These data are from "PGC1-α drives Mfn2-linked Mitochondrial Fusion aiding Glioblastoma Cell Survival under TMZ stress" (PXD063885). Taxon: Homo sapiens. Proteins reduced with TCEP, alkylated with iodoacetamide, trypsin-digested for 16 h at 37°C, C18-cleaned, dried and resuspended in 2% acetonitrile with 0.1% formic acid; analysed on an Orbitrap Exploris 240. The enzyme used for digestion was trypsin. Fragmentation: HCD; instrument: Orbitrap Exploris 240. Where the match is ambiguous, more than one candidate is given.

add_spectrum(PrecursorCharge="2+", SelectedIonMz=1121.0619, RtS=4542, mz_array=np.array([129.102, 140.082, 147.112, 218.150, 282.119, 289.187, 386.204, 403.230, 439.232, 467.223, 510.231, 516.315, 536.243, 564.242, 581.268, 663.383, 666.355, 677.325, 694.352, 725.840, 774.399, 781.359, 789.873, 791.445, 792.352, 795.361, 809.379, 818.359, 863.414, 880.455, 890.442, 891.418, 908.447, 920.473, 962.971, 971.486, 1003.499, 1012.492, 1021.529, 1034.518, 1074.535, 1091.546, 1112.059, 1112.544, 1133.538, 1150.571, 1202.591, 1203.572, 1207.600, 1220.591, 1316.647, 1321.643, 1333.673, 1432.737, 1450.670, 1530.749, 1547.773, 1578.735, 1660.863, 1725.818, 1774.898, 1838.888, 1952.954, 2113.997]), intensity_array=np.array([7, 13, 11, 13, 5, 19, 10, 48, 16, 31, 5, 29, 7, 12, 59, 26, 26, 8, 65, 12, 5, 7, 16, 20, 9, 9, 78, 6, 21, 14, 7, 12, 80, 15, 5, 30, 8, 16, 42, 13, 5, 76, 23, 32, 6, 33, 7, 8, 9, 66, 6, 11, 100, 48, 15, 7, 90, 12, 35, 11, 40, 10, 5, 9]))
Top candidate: LGEH[Oxidation]NIEVLEGNEQFINAAK (0.70)
Precursor neutral mass: 2240.109 Da
Peak assignments: 147.11 is y1, 218.15 is y2, 289.19 is y3, 403.23 is y4, 516.32 is y5, 663.38 is y6, 791.45 is y7, 920.47 is y8, 1034.52 is y9, 1091.55 is y10, 1220.59 is y11, 1333.67 is y12, 1432.74 is y13, 971.49 is y17++, 809.38 is b7, 908.45 is b8, 1021.53 is b9, 1150.57 is b10, 1207.60 is b11, 1321.64 is b12, 1450.67 is b13, 725.84 is b13++, 1578.74 is b14, 789.87 is b14++, 1725.82 is b15, 863.41 is b15++, 1838.89 is b16, 1952.95 is b17, 1012.49 is b18++, 129.10 is y1-H2O, 386.20 is y4-NH3, 1074.54 is y10-NH3, 1202.59 is y11-H2O, 1203.57 is y11-NH3, 1316.65 is y12-NH3, 962.97 is y17-NH3++, 792.35 is b7-NH3, 890.44 is b8-H2O, 891.42 is b8-NH3, 1133.54 is b10-NH3, 781.36 is b14-NH3++, 1003.50 is b18-H2O++, 880.46 is a8, 1112.06 is precursor-H2O++, 1112.54 is precursor-NH3++, 510.23 is EH[Oxidation]NI internal